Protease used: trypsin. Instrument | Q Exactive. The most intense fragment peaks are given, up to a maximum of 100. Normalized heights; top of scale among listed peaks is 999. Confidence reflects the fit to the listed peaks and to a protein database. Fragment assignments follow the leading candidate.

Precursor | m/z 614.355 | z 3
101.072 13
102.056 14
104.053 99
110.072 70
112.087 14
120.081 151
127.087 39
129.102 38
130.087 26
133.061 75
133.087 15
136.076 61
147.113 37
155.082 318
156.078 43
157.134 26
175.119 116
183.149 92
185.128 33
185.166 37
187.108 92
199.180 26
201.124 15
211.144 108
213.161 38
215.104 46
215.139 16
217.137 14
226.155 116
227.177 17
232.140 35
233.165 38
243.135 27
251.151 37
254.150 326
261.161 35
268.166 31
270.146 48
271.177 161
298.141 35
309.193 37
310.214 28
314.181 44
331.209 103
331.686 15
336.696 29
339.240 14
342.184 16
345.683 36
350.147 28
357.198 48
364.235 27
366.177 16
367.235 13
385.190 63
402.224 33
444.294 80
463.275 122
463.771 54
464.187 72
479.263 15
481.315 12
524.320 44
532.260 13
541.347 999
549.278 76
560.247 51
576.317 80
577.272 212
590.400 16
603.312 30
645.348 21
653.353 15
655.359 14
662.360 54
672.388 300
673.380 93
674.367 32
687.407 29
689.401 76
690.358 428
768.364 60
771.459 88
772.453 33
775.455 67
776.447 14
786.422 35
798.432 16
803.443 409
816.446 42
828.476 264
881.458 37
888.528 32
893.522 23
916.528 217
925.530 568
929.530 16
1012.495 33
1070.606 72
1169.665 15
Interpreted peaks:
175.119,y1
232.140,y2
331.209,y3
444.294,y4
541.347,y5
271.177,y5(2+)
672.388,y6
336.696,y6(2+)
771.459,y7
828.476,y8
925.530,y9
464.187,b4
577.272,b5
690.358,b6
345.683,b6(2+)
803.443,b7
402.224,b7(2+)
916.528,b8
1070.606,b10
1169.665,b11
314.181,y3-NH3
524.320,y5-NH3
655.359,y6-NH3
560.247,b5-NH3
786.422,b7-NH3
549.278,a5
662.360,a6
888.528,a8
127.087,int PG-CO
155.082,int PG
183.149,int LP-CO
185.166,int IV-CO
199.180,int LL-CO
211.144,int LP
213.161,int IV
227.177,int LL
251.151,int HL
254.150,int PGV
268.166,int LPG
310.214,int PIV
342.184,int MPI
350.147,int PDH
364.235,int HLL
366.177,int DHL
367.235,int LPGV
385.190,int PGVM
479.263,int DHLL
576.317,int PDHLL
689.401,int PDHLLI
104.053,imm(M)
110.072,imm(H)
112.087,imm(R-NH3)
Peptide: NPDHLLILPGVMPIVGR [99%]
Elemental formula: C84H141N23O21S; Calculated monoisotopic mass: 1840.0393 Da; Cleavages seen: 13 of 16